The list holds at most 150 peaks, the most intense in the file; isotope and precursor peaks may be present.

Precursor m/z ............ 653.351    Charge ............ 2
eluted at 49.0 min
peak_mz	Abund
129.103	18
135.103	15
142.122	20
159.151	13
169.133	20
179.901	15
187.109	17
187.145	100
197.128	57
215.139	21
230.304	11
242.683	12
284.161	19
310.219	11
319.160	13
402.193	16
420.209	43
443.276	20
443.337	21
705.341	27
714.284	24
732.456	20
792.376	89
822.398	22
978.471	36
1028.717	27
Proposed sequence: ITLSVSGIDTDGK (prob. 99%)
Formula: C55H96N14O22; Monoisotopic mass: 1304.6824 Da; Explained intensity: 62%; Measured neutral mass: 1304.687 Da
Matched peaks: {"129.103": "y1-H2O", "187.109": "y2-NH3", "187.145": "a2", "197.128": "b2-H2O", "215.139": "b2", "319.160": "y3", "402.193": "y4-H2O", "420.209": "y4", "705.341": "y7", "792.376": "y8", "978.471": "y10"}

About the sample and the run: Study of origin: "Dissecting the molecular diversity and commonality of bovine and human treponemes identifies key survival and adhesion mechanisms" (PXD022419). The protein sample was treated with trypsin for digestion. Spectra from Q Exactive.